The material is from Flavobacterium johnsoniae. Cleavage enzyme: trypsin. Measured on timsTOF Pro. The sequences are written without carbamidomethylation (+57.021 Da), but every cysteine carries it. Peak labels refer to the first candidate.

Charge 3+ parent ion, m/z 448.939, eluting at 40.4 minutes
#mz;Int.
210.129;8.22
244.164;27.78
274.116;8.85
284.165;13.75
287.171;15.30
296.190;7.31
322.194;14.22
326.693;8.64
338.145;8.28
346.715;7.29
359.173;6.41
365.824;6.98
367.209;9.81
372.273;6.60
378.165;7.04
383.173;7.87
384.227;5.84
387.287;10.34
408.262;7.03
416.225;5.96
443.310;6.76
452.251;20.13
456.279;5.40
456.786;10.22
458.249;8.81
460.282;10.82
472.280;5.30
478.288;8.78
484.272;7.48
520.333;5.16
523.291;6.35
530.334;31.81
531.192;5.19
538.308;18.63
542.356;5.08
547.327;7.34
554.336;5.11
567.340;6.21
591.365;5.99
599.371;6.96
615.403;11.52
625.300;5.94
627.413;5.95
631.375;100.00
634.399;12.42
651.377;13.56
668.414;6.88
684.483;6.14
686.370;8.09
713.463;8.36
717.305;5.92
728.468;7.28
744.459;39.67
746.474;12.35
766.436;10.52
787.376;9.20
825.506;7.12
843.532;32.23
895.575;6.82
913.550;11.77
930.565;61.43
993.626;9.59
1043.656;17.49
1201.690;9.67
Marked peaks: 244.164 -> y2+ | 530.334 -> y5+ | 631.375 -> y6+ | 744.459 -> y7+ | 843.532 -> y8+ | 930.565 -> y9+ | 1043.656 -> y10+ | 825.506 -> y8-H2O+ | 913.550 -> y9-NH3+ | 456.786 -> y9-H2O++ | 284.165 -> b3-H2O+ | 484.272 -> b5-H2O+ | 287.171 -> int. SAK | 384.227 -> int. SAKP
Plausible peptides:
* STLLSVLTSAKPK, 99%
Matched intensity: 48% | Bond coverage: 7 of 12 | Species: Flavobacterium johnsoniae | Order not fixed by the main ion series: S1-L3, S9-K11, P12-K13